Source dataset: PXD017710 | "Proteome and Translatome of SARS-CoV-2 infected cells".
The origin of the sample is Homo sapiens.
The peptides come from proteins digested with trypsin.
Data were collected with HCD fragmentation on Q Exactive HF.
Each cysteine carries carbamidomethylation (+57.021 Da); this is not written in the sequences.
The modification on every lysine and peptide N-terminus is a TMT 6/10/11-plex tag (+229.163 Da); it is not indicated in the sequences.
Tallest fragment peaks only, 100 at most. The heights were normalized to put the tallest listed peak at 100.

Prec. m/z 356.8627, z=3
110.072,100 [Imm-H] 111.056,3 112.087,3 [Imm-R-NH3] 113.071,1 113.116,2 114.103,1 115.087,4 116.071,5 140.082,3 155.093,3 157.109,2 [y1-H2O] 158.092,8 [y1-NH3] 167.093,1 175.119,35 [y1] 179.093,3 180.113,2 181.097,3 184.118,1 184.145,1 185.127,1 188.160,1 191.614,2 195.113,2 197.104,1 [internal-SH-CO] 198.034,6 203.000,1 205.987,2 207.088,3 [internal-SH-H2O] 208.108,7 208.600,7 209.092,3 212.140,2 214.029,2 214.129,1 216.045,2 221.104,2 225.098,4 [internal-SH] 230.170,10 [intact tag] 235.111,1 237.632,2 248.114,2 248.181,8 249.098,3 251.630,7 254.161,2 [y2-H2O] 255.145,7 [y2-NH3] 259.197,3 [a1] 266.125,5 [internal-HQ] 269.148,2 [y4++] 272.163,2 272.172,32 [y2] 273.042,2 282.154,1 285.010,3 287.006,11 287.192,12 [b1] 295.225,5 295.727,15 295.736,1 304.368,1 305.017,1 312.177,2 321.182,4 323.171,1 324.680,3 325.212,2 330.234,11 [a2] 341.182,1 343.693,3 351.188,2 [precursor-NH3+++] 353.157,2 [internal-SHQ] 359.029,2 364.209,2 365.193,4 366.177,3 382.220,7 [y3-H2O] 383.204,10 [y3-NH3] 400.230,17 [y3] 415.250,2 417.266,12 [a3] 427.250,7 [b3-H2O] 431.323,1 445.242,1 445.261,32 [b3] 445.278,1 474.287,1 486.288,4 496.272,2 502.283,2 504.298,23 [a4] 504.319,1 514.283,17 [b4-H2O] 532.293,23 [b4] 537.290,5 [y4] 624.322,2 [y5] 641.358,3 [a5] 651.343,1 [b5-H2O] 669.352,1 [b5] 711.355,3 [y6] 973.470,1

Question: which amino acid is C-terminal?
Arginine, symbol R.

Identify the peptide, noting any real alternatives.
  GASSHQPR (99%)